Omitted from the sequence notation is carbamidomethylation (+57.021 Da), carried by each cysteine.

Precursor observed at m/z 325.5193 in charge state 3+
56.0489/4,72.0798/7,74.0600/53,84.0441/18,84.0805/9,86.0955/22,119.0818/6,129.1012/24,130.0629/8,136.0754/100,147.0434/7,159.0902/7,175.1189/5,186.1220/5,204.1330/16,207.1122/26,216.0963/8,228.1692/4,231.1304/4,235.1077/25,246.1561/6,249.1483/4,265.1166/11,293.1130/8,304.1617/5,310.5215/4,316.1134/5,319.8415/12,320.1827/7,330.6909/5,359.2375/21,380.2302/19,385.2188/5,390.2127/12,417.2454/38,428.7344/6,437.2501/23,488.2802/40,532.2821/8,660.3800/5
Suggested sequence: TNVKAAWGK
How sure: very high
Elemental formula: C44H71N13O12 | Precursor error: +1.6 ppm | Explained intensity: 37% | Cleavages seen: 8 of 8 | Protein: Hemoglobin subunit alpha (HBA1, P69905) | Position in protein: 9-17 | Neutral mass: 973.536 Da | Residues whose order the peaks leave open: none
Fragment ions: imm V = 72.0798, y1^2+ = 74.0600, imm K-NH3 = 84.0805, y1-H2O = 129.1012, imm W = 159.0902, y2-H2O = 186.1220, y2 = 204.1330, b2 = 216.0963, y4^2+ = 231.1304, prec-NH3^3+ = 319.8415, y6^2+ = 330.6909, y7^2+ = 380.2302, y3 = 390.2127, y8-NH3^2+ = 428.7344, y8^2+ = 437.2501, y5 = 532.2821, y6 = 660.3800

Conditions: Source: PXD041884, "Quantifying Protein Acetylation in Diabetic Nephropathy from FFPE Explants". Sample: Homo sapiens. Conditions of this sample: material: kidney explant tissue (formalin-fixed paraffin-embedded); clinical group: non-diabetic control. The sample was digested using trypsin. Run on 6550 iFunnel Q-TOF LC/MS, fragmented with CID.